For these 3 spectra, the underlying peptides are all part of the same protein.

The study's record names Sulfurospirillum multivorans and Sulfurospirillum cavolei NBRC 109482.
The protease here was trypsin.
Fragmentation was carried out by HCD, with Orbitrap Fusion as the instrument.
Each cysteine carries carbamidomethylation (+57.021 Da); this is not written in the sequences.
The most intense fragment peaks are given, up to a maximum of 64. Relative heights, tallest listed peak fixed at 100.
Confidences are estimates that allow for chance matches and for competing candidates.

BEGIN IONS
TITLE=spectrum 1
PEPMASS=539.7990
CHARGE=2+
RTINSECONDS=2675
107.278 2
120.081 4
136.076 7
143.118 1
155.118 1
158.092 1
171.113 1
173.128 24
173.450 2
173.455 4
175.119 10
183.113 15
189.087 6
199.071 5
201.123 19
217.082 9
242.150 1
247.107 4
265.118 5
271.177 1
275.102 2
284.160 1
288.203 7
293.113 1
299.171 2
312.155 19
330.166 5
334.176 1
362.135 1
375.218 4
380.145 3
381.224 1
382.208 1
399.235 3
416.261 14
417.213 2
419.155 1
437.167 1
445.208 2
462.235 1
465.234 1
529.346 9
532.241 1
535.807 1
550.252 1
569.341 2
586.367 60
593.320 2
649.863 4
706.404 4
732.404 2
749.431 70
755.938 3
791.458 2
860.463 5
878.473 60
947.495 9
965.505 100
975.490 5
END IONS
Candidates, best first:
  ISEYGLQLR - near certain
Fragment ions:
175.119  y(1)
288.203  y(2)
416.261  y(3)
529.346  y(4)
586.367  y(5)
749.431  y(6)
375.218  y(6)²⁺
878.473  y(7)
965.505  y(8)
201.123  b(2)
330.166  b(3)
550.252  b(5)
158.092  y(1)-NH3
271.177  y(2)-NH3
399.235  y(3)-NH3
569.341  y(5)-NH3
732.404  y(6)-NH3
860.463  y(7)-H2O
947.495  y(8)-H2O
183.113  b(2)-H2O
312.155  b(3)-H2O
532.241  b(5)-H2O
173.128  a(2)
143.118  internal GL-CO
171.113  internal GL
189.087  internal SE-CO
199.071  internal SE-H2O
217.082  internal SE
242.150  internal LQ
265.118  internal EY-CO
275.102  internal EY-H2O
293.113  internal EY
299.171  internal GLQ
334.176  internal YGL
362.135  internal SEY-H2O
380.145  internal SEY
437.167  internal SEYG
462.235  internal YGLQ
136.076  imm Y

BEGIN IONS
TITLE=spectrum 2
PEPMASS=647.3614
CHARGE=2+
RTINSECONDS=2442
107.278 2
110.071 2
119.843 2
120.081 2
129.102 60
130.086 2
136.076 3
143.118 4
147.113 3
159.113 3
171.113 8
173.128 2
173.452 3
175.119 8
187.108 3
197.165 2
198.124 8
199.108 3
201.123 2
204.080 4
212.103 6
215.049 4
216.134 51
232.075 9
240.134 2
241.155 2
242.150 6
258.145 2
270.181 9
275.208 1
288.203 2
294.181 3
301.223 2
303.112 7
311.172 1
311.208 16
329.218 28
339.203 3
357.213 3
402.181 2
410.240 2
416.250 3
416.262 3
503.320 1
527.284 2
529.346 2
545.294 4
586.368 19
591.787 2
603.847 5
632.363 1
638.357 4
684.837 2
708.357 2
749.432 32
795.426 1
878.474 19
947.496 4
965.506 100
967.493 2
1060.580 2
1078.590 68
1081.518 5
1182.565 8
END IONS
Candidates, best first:
  SKISEYGLQLR - near certain
Fragment ions:
175.119  y(1)
288.203  y(2)
416.262  y(3)
529.346  y(4)
586.368  y(5)
749.432  y(6)
965.506  y(8)
1078.590  y(9)
603.847  y(10)²⁺
216.134  b(2)
329.218  b(3)
416.250  b(4)
545.294  b(5)
708.357  b(6)
947.496  y(8)-H2O
1060.580  y(9)-H2O
198.124  b(2)-H2O
199.108  b(2)-NH3
311.208  b(3)-H2O
527.284  b(5)-H2O
301.223  a(3)
638.357  precursor-H2O²⁺
143.118  internal GL-CO
171.113  internal GL
173.128  internal IS-CO
201.123  internal IS
242.150  internal LQ
136.076  imm Y

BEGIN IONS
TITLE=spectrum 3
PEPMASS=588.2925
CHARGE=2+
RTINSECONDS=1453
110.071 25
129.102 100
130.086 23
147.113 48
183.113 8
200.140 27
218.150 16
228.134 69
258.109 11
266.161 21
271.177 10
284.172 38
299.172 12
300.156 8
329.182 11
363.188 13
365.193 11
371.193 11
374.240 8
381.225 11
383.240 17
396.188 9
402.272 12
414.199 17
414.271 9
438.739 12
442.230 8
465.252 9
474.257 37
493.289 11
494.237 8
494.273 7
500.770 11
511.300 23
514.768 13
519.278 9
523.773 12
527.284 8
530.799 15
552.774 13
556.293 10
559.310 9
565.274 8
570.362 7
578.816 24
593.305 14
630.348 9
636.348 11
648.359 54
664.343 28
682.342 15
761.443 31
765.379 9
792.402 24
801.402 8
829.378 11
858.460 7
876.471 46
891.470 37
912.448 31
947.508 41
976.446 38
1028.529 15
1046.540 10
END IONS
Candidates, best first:
  AKFM[Oxidation]YGVSEK - near certain
Fragment ions:
147.113  y(1)
363.188  y(3)
519.278  y(5)
682.342  y(6)
829.378  y(7)
976.446  y(8)
552.774  y(9)²⁺
200.140  b(2)
129.102  y(1)-H2O
130.086  y(1)-NH3
765.379  y(7)-CH4SO
912.448  y(8)-CH4SO
183.113  b(2)-NH3
593.305  b(5)-CH4SO
556.293  precursor-CH4SO²⁺
Probable second peptide in the scan: GGLADLHQVHK, 2+, precursor 587.82. Ions: b(3) 228.134, y(2) 284.172, b(4) 299.172, y(3) 383.240, b(5) 414.199, y(4) 511.300, b(6) 527.284, y(5) 648.359, b(7) 664.343, y(6) 761.443, b(8) 792.402, y(7) 876.471, b(9) 891.470, y(8) 947.508, b(10) 1028.529

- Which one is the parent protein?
  Small ribosomal subunit protein uS4 (rpsD, A0AA86E0M6, Sulfurospirillum multivorans).

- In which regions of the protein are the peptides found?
  SKISEYGLQLR (48-58), ISEYGLQLR (50-58), AKFMYGVSEK (63-72).

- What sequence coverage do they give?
  10% of the protein: 21 of 208 residues.